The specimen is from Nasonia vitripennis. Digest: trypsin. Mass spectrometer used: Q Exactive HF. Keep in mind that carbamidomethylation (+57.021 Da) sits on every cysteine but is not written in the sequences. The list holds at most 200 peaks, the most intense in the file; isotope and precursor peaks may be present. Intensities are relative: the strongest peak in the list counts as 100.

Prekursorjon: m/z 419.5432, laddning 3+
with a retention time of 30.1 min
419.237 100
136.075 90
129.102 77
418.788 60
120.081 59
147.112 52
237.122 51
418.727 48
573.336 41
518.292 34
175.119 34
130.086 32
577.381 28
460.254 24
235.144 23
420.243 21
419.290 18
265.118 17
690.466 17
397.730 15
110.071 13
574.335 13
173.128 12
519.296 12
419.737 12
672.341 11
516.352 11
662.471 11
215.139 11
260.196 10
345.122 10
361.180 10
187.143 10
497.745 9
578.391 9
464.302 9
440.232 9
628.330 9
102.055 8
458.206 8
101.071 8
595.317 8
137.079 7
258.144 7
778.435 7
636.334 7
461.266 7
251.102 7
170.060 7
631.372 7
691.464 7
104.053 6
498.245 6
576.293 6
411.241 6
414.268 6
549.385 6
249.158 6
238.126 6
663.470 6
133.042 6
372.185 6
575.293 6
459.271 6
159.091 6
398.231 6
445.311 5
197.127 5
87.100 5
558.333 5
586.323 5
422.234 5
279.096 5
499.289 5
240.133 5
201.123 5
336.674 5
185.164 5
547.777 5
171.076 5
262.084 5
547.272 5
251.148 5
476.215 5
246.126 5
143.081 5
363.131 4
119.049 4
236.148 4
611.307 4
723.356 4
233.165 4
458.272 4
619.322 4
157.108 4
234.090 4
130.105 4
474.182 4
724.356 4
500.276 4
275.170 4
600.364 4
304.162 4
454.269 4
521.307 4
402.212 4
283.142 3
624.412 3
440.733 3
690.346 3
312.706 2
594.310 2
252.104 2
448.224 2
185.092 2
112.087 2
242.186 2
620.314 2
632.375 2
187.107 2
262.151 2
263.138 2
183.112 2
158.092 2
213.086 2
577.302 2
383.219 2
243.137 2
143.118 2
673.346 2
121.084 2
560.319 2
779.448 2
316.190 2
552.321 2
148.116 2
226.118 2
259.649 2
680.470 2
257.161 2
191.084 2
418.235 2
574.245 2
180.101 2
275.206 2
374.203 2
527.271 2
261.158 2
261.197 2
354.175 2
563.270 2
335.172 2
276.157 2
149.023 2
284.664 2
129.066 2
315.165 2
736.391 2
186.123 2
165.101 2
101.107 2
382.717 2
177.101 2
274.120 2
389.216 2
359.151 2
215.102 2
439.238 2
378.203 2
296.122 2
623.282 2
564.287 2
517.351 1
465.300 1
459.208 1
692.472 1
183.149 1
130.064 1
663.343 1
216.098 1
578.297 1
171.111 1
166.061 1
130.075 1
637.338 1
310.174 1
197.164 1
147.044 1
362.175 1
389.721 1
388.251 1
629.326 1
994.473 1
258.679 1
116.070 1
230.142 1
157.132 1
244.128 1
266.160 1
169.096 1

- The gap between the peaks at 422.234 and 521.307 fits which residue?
  The residue matching the gap of 99.073 is valine (V), residue mass 99.068.

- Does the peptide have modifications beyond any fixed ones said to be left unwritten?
  No, none to report.

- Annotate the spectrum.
  147.112 y1 +K
275.170 y2 +Q
422.234 y3 +F
521.307 y4 +V
261.158 y4(2+)
636.334 y5 +D
382.717 y6(2+) +K
440.232 y7(2+) +D
994.473 y8 +D
497.745 y8(2+)
263.138 b2 +YV
129.102 y1-H2O
130.086 y1-NH3
257.161 y2-H2O
258.144 y2-NH3
374.203 y6-NH3(2+)
235.144 a2
474.182 internal DDKD
101.071 imm. Q
101.107 imm. K
120.081 imm. F
136.075 imm. Y
121.084 imm. F 13C
137.079 imm. Y 13C
148.116 y1 13C
236.148 a2 13C
440.733 y7(2+) 13C
498.245 y8(2+) 13C
637.338 y5 13C

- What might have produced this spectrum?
  1. YVDDKDVFQK, confident

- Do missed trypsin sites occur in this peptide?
  The count is 1, after K5.

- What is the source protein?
  Cullin-2 (100114184, A0A7M7Q3V9), residues 430 to 439.

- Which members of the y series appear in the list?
  y1, y2, y3, y4, y5, y6, y7 and y8.

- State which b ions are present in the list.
  b2.